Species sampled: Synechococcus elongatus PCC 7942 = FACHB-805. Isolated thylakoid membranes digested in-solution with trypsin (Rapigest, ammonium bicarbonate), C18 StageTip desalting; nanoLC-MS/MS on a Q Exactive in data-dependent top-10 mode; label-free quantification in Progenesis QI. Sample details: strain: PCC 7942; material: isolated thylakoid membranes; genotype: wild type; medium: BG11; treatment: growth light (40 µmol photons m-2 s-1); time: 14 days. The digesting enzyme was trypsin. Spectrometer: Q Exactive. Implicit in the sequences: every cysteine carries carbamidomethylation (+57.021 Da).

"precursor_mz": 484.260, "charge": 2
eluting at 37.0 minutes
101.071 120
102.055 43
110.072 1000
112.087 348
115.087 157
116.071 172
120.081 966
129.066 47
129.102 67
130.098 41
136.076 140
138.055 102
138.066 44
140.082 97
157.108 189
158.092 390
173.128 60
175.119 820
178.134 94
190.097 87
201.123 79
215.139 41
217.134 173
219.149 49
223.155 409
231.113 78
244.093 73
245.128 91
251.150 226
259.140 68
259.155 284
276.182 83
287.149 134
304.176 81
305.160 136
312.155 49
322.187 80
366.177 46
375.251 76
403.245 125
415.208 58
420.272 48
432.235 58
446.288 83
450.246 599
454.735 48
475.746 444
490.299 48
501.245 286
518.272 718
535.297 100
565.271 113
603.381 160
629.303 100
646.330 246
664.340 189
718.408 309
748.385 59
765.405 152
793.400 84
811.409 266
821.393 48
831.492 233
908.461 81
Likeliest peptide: RFVDQFR
Confidence in the match: 0.99
Formula: C44H66N14O11; Theoretical neutral mass: 966.5035 Da; Intensity explained: 58%; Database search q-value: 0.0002; Observed mass: 966.505 Da
Identified fragments:
  101.071 immonium Q
  112.087 immonium R-NH3
  120.081 immonium F
  157.108 y1-H2O
  158.092 y1-NH3
  175.119 y1
  244.093 int DQ
  276.182 a2
  287.149 b2-NH3
  304.176 b2
  305.160 y2-NH3
  322.187 y2
  375.251 a3
  403.245 b3
  432.235 y3-H2O
  450.246 y3
  475.746 precursor-NH3^2
  501.245 b4-NH3
  518.272 b4
  565.271 y4
  629.303 b5-NH3
  646.330 b5
  664.340 y5
  765.405 a6
  793.400 b6
  811.409 y6
Probably co-isolated: HLDLTLTR [z=2] - b2 251.150, b3 366.177, y4 490.299, y5 603.381, y6 718.408, y7 831.492